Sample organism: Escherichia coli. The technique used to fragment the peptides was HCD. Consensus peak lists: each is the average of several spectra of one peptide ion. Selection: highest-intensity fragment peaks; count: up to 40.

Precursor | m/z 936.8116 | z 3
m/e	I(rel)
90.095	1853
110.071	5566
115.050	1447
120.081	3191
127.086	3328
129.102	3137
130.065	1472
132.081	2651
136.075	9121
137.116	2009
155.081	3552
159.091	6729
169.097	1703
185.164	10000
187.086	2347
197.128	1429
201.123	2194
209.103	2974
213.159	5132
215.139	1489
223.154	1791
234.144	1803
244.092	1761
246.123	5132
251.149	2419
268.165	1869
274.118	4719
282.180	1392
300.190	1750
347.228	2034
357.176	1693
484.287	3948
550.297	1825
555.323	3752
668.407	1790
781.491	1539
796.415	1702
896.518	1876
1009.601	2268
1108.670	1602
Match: LVSWYDNET[+43.0058]GYSNKVLDLIAHISK
Conf.: very likely
Modifications: carbamylation on T9
Elemental formula: C127H194N32O40
Theoretical neutral mass: 2807.4130 Da
Matched intensity: 72%
Protein: Glyceraldehyde-3-phosphate dehydrogenase A (gapA, P0A9B2)
Protein positions: 308-331
Protein's organism: Escherichia coli
Fragment annotation:
| m/z | ion |
|---|---|
| 110.071 | H immonium |
| 129.102 | y1-H2O+ |
| 136.075 | Y immonium |
| 159.091 | W immonium |
| 185.164 | a2+ |
| 201.123 | int IS |
| 209.103 | int AH |
| 213.159 | b2+ |
| 223.154 | int HI-CO |
| 234.144 | y2+ |
| 244.092 | int NE |
| 246.123 | int SW-CO |
| 251.149 | int HI |
| 274.118 | int SW |
| 282.180 | b3-H2O+ |
| 300.190 | b3+ |
| 347.228 | y3+ |
| 484.287 | y4+ |
| 555.323 | y5+ |
| 668.407 | y6+ |
| 781.491 | y7+ |
| 896.518 | y8+ |
| 1009.601 | y9+ |
| 1108.670 | y10+ |